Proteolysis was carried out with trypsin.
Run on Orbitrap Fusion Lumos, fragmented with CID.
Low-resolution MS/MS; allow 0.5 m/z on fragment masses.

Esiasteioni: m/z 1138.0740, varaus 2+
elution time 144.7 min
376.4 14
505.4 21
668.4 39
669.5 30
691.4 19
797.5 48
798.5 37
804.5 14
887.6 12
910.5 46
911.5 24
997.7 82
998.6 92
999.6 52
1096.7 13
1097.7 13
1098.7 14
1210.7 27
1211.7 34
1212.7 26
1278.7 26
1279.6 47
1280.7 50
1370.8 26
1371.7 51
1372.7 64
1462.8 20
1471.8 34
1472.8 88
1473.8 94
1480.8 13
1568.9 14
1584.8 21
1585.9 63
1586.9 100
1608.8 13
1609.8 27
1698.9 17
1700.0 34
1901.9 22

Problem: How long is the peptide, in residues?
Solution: The peptide is 17 residues long.

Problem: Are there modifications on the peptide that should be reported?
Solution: Yes. Reportable: carbamidomethylation on C9 and a TMT 6/10/11-plex tag on K17.

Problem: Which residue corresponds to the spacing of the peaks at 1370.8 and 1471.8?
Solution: Peak-to-peak difference 101.0; matches threonine (T), residue mass 101.0.

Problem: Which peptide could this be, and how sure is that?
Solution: VEDAYILTC[Carbamidomethyl]NVSLEYEK[TMT6plex]
Match confidence: firm

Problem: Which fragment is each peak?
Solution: 376.4: y1 +K[TMT6plex] | 505.4: y2 +E | 668.4: y3 +Y | 797.5: y4 +E | 910.5: y5 +L | 997.7: y6 +S | 1096.7: y7 +V | 1210.7: y8 +N | 1370.8: y9 +C[Carbamidomethyl] | 1471.8: y10 +T | 1584.8: y11 +L | 691.4: b6 | 804.5: b7 +L | 1278.7: b11 | 887.6: b8-H2O | 911.5: y5 iso1

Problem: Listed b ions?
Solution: b6, b7 and b11.